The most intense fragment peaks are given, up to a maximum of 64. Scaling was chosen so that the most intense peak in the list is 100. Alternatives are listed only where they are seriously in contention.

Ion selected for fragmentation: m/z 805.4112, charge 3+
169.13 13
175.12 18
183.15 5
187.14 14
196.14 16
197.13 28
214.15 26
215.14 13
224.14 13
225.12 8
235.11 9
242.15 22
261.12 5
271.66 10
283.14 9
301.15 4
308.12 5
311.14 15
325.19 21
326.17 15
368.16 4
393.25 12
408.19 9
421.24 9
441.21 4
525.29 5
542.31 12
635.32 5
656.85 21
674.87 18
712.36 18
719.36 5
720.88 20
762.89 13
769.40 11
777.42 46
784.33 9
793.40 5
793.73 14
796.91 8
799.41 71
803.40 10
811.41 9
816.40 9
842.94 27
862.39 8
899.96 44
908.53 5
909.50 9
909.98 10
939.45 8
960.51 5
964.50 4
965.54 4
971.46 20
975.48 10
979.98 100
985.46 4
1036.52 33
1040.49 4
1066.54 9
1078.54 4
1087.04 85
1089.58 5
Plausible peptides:
1. QLTIC(+57.02)NMLQGATELVAEPNRR (99%)
PTMs: carbamidomethylation on C5
Formula: C100H172N32O33S2
Theoretical neutral mass: 2413.2206 Da
Intensity explained: 67%
Protein match: Leucine-rich repeat-containing protein 41 (LRRC41, Q15345)
Neutral mass: 2413.212 Da
Order not shown by the fragments: Q1-L2, G10-E17, P18-R20
Assignments: 979.98 [y17++], 1087.04 [y19++], 799.41 [prec-H2O+++], 777.42 [y14++], 899.96 [y16++], 1036.52 [y18++], 197.13 [internal LT-H2O], 842.94 [y15++], 214.15 [a2], 242.15 [b2], 656.85 [y12++], 325.19 [b3-H2O], 720.88 [y13++], 971.46 [y17-NH3++], 175.12 [y1], 712.36 [y13-NH3++], 187.14 [internal LT-CO], 224.14 [b2-H2O], 215.14 [internal LT], 542.31 [y4], 271.66 [y4++], 225.12 [b2-NH3], 525.29 [y4-NH3], 1078.54 [y19-NH3++]

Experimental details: Material from Homo sapiens was analysed. Conditions of this sample: material: glioblastoma cell line cells. Fragmentation by HCD.